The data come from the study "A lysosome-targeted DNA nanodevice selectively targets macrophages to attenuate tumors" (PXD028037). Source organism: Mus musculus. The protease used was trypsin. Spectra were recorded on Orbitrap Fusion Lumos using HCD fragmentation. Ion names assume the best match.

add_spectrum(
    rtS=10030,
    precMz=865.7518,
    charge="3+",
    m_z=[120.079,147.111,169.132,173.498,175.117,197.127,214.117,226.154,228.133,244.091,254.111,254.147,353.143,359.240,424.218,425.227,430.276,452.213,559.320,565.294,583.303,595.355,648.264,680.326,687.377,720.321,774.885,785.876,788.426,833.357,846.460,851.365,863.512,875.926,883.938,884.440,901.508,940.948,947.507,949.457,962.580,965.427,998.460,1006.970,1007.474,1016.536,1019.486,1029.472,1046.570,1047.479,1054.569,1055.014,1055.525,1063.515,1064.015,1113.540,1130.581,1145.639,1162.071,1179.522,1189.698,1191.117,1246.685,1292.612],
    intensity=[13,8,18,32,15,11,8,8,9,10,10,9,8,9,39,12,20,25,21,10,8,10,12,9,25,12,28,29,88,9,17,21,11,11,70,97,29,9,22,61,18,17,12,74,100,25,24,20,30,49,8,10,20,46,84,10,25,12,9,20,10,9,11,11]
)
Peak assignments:
immonium F: 120.079
internal PV-CO: 169.132
y_1: 175.117
internal PV: 197.127
internal GPV: 254.147
b_4-H2O: 353.143
y_3: 359.240
y_4: 430.276
b_5-H2O: 452.213
y_5: 559.320
b_6-H2O: 565.294
b_6: 583.303
internal PSSFND: 648.264
y_6: 687.377
b_7: 720.321
y_14²⁺: 774.885
y_7: 788.426
b_8: 851.365
y_8: 901.508
y_18-NH3²⁺: 998.460
y_18²⁺: 1006.970
y_18²⁺ isotope: 1007.474
y_9: 1016.536
a_10: 1019.486
b_10-H2O: 1029.472
b_10: 1047.479
y_19²⁺: 1063.515
y_19²⁺ isotope: 1064.015
y_10: 1130.581
Assignment: ESGPVLDMPVPSSFNDITQEAALR + a sodium ion in place of a proton (+21.982 Da) (site open), 90%
Protein match: Beta-glucuronidase (Gusb, P12265)
Protein positions: 70-93
Precursor neutral mass: 2594.234 Da